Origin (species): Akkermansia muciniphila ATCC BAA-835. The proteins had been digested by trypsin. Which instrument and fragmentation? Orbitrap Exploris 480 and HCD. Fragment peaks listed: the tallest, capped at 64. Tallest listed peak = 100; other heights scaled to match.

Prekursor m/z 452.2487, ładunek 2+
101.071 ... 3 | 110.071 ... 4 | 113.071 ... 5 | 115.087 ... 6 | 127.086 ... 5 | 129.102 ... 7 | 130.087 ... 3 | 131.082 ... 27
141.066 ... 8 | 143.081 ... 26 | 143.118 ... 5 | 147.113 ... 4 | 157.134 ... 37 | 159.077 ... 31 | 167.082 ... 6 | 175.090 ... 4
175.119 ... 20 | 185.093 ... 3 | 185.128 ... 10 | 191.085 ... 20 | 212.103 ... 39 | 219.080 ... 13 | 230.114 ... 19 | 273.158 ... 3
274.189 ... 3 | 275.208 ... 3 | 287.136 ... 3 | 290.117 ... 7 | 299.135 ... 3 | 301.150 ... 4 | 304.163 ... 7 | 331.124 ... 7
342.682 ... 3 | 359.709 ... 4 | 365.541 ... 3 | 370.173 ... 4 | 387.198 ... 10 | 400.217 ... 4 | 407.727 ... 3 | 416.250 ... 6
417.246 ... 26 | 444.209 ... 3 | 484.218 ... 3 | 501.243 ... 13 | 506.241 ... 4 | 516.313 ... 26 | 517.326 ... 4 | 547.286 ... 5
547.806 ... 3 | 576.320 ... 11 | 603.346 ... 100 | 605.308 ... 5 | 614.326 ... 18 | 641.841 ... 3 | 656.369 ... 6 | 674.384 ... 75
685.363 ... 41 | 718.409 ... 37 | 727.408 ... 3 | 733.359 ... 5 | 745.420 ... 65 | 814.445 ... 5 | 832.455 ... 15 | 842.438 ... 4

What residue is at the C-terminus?
Arginine, written R.

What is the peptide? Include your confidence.
ASAASVIER
Certainty: 0.99

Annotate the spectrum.
m/z 115.087: internal AA-28
m/z 131.082: a2
m/z 141.066: b2-18
m/z 143.081: internal AA
m/z 159.077: b2
m/z 175.119: y1
m/z 212.103: b3-18
m/z 230.114: b3
m/z 273.158: a4
m/z 287.136: y2-17
m/z 301.150: b4
m/z 304.163: y2
m/z 370.173: b5-18
m/z 400.217: y3-17
m/z 407.727: y8-18^2
m/z 417.246: y3
m/z 516.313: y4
m/z 603.346: y5
m/z 656.369: y6-18
m/z 674.384: y6
m/z 727.408: y7-18
m/z 745.420: y7
m/z 814.445: y8-18
m/z 832.455: y8
Another precursor seems to contribute: SMALNPDR, 2+, precursor 452.22. Ions: b2 219.080, b3 290.117, y3 387.198, y4 501.243, y5 614.326, y6 685.363